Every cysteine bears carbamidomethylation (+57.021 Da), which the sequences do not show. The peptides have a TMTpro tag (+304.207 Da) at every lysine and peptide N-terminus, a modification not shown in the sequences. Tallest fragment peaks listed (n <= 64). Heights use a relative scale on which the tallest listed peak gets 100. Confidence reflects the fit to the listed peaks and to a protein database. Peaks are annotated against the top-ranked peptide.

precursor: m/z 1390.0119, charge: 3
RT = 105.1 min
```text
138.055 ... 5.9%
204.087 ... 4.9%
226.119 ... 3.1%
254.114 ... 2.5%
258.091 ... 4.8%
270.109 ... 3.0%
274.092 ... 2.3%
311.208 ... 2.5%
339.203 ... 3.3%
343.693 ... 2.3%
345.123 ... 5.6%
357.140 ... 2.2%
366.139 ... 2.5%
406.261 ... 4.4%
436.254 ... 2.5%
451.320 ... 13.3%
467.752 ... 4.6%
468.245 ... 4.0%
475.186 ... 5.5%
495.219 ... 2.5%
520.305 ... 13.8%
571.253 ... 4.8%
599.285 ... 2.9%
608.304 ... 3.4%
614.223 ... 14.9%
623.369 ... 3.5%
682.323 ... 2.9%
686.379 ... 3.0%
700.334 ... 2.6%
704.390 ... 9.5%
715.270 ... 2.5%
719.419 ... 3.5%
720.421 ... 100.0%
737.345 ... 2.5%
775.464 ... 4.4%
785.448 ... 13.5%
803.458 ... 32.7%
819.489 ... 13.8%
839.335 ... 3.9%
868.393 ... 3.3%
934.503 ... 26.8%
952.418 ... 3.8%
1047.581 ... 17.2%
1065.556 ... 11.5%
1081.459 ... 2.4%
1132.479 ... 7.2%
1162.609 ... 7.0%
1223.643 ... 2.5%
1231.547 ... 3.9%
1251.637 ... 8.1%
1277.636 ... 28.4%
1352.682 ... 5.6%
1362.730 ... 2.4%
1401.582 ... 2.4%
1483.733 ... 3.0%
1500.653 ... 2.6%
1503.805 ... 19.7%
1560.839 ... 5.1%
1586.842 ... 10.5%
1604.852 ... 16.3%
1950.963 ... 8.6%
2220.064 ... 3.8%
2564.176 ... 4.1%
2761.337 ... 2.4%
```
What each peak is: internal PGA = 226.119, internal PC = 258.091, internal PGD = 270.109, internal PGAI = 339.203, internal PCS = 345.123, internal SPGD = 357.140, b1 = 406.261, y1 = 451.320, internal PGAIE = 468.245, internal MIDD = 475.186, internal PGDPGA = 495.219, b2 = 520.305, internal PGAIEM = 599.285, internal PCSPGD = 614.223, y3 = 623.369, b4-H2O = 686.379, b4 = 704.390, y4 = 720.421, a5 = 775.464, b5-H2O = 785.448, b5 = 803.458, y5 = 819.489, b6 = 934.503, b7 = 1047.581, y7 = 1065.556, b8 = 1162.609, y8 = 1251.637, b9 = 1277.636, y9 = 1352.682, y10 = 1483.733, b11 = 1503.805, b12-H2O = 1586.842, b12 = 1604.852, y15 = 1950.963, y18 = 2220.064, y21 = 2564.176
Peptide call: TNPSVMIDDLLTPCSPGDPGAIEMTWMDVPGDK
Probability correct: 99%
Formula: C168[13C]14H289N39[15N]4O59S4 | Theoretical neutral mass: 4167.0170 Da | Precursor error: -0.7 ppm | Backbone bonds with an ion: 20 of 32 | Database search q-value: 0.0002 | Species: Rattus norvegicus | Measured neutral mass: 4167.014 Da | Residues whose order the peaks leave open: P3-S4, P13-S15, P16-D18, P19-E23, M27-D28, G31-D32

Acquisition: organism=Rattus norvegicus. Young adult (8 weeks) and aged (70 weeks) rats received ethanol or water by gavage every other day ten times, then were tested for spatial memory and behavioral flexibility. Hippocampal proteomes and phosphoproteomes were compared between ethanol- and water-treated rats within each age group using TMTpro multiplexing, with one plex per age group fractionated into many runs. Protease used: trypsin. These spectra were measured on Q Exactive HF.